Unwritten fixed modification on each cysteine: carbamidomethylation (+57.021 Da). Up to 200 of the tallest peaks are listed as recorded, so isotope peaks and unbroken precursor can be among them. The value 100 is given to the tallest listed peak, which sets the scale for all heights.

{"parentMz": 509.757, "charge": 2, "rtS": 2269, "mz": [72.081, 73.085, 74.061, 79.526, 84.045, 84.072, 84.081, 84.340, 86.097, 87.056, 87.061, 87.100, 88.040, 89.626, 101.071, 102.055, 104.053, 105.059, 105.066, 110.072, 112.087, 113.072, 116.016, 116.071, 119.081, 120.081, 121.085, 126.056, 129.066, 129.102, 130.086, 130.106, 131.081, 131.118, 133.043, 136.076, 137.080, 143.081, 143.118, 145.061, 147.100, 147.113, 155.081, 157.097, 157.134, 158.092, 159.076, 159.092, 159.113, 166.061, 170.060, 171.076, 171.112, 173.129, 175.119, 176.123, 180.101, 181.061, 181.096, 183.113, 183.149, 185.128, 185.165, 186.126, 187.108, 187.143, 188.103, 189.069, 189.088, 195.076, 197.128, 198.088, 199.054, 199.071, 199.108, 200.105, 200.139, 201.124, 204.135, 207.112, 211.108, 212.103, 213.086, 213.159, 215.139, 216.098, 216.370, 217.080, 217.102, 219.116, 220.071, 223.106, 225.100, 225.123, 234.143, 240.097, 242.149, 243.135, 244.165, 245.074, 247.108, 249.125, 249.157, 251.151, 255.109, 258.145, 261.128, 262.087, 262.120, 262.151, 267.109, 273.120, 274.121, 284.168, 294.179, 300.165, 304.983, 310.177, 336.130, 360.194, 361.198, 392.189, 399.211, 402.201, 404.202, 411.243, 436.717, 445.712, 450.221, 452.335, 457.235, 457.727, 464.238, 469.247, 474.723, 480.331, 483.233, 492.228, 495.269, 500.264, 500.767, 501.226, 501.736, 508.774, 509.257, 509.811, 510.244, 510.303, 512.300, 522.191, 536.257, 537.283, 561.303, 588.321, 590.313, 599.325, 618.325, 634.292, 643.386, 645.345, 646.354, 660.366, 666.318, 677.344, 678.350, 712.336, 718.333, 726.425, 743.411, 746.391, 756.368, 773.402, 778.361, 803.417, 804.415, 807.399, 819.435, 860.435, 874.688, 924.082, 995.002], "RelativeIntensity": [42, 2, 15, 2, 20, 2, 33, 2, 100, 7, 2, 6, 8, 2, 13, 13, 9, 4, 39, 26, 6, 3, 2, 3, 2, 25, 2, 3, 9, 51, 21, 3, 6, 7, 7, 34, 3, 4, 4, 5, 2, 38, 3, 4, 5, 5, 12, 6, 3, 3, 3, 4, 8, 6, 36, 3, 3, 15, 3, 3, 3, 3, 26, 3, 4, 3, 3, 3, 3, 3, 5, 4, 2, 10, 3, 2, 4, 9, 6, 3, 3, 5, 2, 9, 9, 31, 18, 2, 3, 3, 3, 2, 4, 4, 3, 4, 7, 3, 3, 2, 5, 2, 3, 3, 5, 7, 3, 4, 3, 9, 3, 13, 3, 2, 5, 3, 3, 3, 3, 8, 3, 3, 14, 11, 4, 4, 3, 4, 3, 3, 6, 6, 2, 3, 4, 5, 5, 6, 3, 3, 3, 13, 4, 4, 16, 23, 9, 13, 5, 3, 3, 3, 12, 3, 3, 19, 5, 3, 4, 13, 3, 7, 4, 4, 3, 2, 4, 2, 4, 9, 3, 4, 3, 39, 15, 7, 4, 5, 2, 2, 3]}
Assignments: y(1) +R = 175.119, y(2) +S = 262.151, y(3) +H = 399.211, y(4) +I = 512.300, y(5) +S = 599.325, y(5)²⁺ = 300.165, y(6) +F = 746.391, y(7) +G = 803.417, b(2) +SQ = 216.098, b(3) +G = 273.120, y(1)-NH3 = 158.092, y(4)-NH3 = 495.269, y(8)-H2O²⁺ = 457.235, y(8)-NH3²⁺ = 457.727, b(2)-H2O = 198.088, b(2)-NH3 = 199.071, b(3)-H2O = 255.109, a(2) = 188.103, Q-NH3 immonium = 84.045, L/I immonium = 86.097, Q immonium = 101.071, H immonium = 110.072, R-NH3 immonium = 112.087, F immonium = 120.081, L/I immonium isotope = 87.100, F immonium isotope = 121.085, y(1) isotope = 176.123, b(2) isotope = 217.102, b(3) isotope = 274.121, y(7) isotope = 804.415
What it could be:
* SQGFSIHSR: 99%
Mods: none
Chemical formula: C43H67N15O14
Matched intensity: 31%
Backbone bonds with an ion: 7 of 8
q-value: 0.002
Observed mass: 1017.499 Da

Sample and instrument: The digestion used trypsin. Mass spectrometer: Q Exactive HF-X. Fragmentation method: HCD.